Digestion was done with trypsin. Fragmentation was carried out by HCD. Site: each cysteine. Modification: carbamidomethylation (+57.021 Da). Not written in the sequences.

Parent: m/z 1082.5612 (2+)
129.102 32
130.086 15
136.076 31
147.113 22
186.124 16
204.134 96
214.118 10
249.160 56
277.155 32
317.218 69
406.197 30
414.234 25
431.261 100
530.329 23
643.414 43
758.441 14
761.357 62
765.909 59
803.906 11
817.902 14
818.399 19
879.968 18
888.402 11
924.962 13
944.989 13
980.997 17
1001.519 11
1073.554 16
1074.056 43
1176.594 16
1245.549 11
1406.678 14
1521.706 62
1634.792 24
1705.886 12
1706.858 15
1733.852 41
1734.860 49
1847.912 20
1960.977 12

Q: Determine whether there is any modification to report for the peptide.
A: No modifications to list.

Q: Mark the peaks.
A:
y1+	147.113
y2+	204.134
y3+	317.218
y4+	431.261
y5+	530.329
y6+	643.414
y7+	758.441
y14++	765.909
y16++	879.968
b2+	277.155
b3+	406.197
b10+	1176.594
b12+	1406.678
b13+	1521.706
b13++	761.357
b14+	1634.792
b14++	817.902
b15+	1733.852
b16+	1847.912
b17+	1960.977
b17++	980.997
y1-H2O+	129.102
y1-NH3+	130.086
y2-H2O+	186.124
y4-NH3+	414.234
a2+	249.160
p-H2O++	1073.554
p-NH3++	1074.056
int(VN)	214.118
immonium Y	136.076
b14++ 13C	818.399
b15+ 13C	1734.860

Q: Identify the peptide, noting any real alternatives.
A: YIELDGDRLTTEDLVNLGK
Assignment confidence: almost certain, 99%

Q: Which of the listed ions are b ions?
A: b2, b3, b10, b12, b13, b14, b15, b16 and b17.

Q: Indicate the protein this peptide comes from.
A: Histidine ammonia-lyase (HAL, P42357), residues 113 to 131.